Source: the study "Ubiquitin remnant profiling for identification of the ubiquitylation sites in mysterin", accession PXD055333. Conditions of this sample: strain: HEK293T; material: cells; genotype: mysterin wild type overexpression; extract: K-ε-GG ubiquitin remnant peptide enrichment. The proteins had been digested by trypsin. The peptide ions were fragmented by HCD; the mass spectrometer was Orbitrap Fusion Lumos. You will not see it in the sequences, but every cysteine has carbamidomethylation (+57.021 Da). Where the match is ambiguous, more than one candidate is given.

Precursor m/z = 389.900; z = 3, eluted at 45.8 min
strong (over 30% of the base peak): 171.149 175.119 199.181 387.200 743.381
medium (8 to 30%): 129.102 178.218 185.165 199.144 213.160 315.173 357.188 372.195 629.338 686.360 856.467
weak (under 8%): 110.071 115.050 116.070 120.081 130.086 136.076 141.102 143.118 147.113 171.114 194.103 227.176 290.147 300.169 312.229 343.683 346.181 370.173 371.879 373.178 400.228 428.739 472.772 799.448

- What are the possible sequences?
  {"VVLIGGK(+114.04)PDR": 0.99}

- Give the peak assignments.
  115.05 = GG internal | 143.12 = IG-CO internal | 171.11 = IG internal | 171.15 = a2 | 175.12 = y1 | 185.17 = VL-CO internal | 194.10 = y3²⁺ | 199.14 = b2 | 199.18 = LI-CO internal | 213.16 = VL internal | 227.18 = LI internal | 290.15 = y2 | 300.17 = GK(+114.04) internal | 312.23 = b3 | 315.17 = y4²⁺ | 343.68 = y5²⁺ | 357.19 = GGK(+114.04) internal | 370.17 = y3-NH3 | 372.20 = y6²⁺ | 387.20 = y3 | 428.74 = y7²⁺ | 629.34 = y4 | 686.36 = y5 | 743.38 = y6 | 856.47 = y7

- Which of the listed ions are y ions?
  y1, y2, y3, y4, y5, y6 and y7.